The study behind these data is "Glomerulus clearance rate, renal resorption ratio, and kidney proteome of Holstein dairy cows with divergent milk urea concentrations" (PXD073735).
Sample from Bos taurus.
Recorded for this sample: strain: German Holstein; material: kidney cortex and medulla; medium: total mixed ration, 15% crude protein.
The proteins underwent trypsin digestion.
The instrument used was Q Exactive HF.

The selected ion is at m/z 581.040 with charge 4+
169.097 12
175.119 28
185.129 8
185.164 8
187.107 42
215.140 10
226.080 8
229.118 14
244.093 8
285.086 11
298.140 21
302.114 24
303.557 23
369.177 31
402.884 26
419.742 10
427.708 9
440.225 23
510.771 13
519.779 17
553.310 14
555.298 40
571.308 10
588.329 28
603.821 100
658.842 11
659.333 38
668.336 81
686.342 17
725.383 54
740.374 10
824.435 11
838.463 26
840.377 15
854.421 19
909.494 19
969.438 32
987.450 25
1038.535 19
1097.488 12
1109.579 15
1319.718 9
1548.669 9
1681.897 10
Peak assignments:
  175.119 y1
  588.329 y4
  725.383 y5
  838.463 y6
  419.742 y6(2+)
  909.494 y7
  1038.535 y8
  519.779 y8(2+)
  1109.579 y9
  555.298 y9(2+)
  603.821 y10(2+)
  402.884 y10(3+)
  686.342 b6
  987.450 b8
  571.308 y4-17
  510.771 y8-18(2+)
  658.842 y11-18(2+)
  659.333 y11-17(2+)
  440.225 b4-18
  553.310 b5-18
  668.336 b6-18
  854.421 b7-18
  427.708 b7-18(2+)
  969.438 b8-18
  1097.488 b9-18
  169.097 int(PA)
  185.129 int(AI)
  229.118 int(ID)
  244.093 int(DQ)
  298.140 int(PAE)
  302.114 int(DW)
  369.177 int(PAEA)
Peptide candidates:
1. ETARIDWDQPAEAIHNWIR, 0.99
Mods: none
Formula: C103H153N31O31
Theoretical neutral mass: 2320.1349 Da
Intensity explained: 83%
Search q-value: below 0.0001
Protein's organism: Bos taurus